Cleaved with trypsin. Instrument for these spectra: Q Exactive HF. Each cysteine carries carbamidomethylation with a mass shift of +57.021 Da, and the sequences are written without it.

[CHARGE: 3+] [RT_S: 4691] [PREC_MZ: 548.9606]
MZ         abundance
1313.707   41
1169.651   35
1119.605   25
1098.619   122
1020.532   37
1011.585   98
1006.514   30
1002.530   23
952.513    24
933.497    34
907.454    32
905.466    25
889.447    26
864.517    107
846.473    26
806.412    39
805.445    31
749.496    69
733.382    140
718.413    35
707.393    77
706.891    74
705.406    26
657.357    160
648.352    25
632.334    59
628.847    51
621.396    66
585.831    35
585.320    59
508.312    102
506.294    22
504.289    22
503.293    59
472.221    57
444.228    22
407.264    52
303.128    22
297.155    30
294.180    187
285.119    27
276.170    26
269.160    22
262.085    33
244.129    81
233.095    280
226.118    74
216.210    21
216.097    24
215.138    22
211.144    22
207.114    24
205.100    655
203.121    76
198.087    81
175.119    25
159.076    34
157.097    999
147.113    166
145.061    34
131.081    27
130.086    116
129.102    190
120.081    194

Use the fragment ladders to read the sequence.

The precursor sits at m/z 548.9606 with charge 3+, so the neutral mass is 1643.860 Da.

y series, C-terminal residue first, counted from water plus a proton (19.018):
y1 147.113: +128.095 = K
y2 294.180: +147.067 = F
y3 407.264: +113.084 = L/I
y4 508.312: +101.048 = T
y5 621.396: +113.084 = L/I
y6 749.496: +128.100 = K
y7 864.517: +115.021 = D
y8 1011.585: +147.068 = F
y9 1098.619: +87.034 = S
y10 1169.651: +71.032 = A
y12 1313.707: +144.056 = a gap that fits G + S (order open)
Gap between the last y ion and the whole peptide (MH+): 331.16 = a gap of unknown composition

These steps get as far as <gap 331.16><gap 144.056>ASFDKLTLFK, leaving the gaps open. Leu and Ile weigh the same, so both are written L.

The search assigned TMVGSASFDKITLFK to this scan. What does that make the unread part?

- TMV: calculated 331.157, observed 331.16
- GS: calculated 144.053, observed 144.056
The whole peptide comes to 1643.859 Da, against 1643.860 measured.

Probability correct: 99%
Matched peaks:
120.081 imm F
129.102 y(1)-H2O
130.086 y(1)-NH3
131.081 internal SA-CO
145.061 internal GS
147.113 y(1)
157.097 internal VG
159.076 internal SA
198.087 internal GSA-H2O
205.100 a(2)
215.138 internal IT
216.097 internal GSA
233.095 b(2)
244.129 internal DK
276.170 y(2)-H2O
294.180 y(2)
303.128 internal GSAS
407.264 y(3)
506.294 y(8)^2
508.312 y(4)
621.396 y(5)
628.847 y(11)^2
648.352 y(12)-H2O^2
657.357 y(12)^2
706.891 y(13)^2
707.393 y(13)^2 M+1
749.496 y(6)
864.517 y(7)
1011.585 y(8)
1098.619 y(9)
1169.651 y(10)
1313.707 y(12)